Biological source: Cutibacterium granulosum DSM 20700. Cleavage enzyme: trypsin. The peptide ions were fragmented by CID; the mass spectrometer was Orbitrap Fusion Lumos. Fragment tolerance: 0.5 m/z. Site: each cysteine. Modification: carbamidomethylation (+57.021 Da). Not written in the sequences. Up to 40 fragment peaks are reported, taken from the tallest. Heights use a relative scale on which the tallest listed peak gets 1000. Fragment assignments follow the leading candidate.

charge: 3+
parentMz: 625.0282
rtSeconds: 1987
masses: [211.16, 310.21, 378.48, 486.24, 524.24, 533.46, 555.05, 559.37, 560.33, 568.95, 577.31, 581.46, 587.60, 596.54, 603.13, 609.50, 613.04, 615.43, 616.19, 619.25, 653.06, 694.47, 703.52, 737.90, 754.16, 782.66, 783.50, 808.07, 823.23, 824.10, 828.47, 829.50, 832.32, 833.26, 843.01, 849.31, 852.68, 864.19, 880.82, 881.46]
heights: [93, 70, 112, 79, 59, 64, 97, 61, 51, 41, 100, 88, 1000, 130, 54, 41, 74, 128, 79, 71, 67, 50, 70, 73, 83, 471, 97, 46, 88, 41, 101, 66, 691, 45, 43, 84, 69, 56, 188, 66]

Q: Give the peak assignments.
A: 587.60 = y18³⁺, 832.32 = y17²⁺, 782.66 = y16²⁺, 880.82 = y18²⁺, 596.54 = y12²⁺, 378.48 = y8²⁺, 828.47 = b17²⁺, 555.05 = y17³⁺, 211.16 = b2, 823.23 = y17-H2O²⁺, 754.16 = y15²⁺, 486.24 = y6, 619.25 = parent-H2O³⁺, 703.52 = y14²⁺, 310.21 = b3, 653.06 = y13²⁺, 864.19 = b18²⁺

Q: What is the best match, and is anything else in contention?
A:
1. IPVGTTIHAVELRPGGGAK (99%)

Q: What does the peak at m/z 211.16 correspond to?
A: m/z: 211.16 | Ion: b2 | Description: the first 2 residues (IP), charge 1+

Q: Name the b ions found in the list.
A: b2, b3, b17 and b18.